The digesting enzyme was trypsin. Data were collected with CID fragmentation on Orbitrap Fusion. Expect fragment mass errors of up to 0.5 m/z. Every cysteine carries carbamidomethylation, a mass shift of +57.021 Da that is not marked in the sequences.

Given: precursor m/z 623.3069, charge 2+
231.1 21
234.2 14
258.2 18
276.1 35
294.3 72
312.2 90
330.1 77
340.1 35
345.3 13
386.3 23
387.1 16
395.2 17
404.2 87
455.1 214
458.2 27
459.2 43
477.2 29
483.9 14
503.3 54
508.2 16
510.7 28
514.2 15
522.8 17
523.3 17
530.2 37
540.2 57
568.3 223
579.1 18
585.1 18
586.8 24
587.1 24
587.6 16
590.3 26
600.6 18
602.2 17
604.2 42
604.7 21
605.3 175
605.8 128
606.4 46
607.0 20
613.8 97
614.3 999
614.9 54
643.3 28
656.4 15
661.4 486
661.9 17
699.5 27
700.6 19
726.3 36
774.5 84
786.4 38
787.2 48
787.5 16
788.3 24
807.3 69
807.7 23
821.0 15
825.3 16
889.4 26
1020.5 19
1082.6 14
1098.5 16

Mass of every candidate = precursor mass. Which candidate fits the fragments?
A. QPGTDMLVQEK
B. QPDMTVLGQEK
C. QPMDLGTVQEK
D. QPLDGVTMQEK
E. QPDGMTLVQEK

Final answer: C, QPMDLGTVQEK. Totals of matched b and y ions: 5 for A, 5 for B, 10 for C, 4 for D and 5 for E.

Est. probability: 99%
Explained peaks: 276.1 [y2] | 340.1 [b3-NH3] | 386.3 [y3-H2O] | 404.2 [y3] | 455.1 [b4-NH3] | 503.3 [y4] | 510.7 [y9++] | 568.3 [b5-NH3] | 614.3 [prec-H2O++] | 643.3 [y6-H2O] | 661.4 [y6] | 726.3 [b7-NH3] | 774.5 [y7] | 889.4 [y8]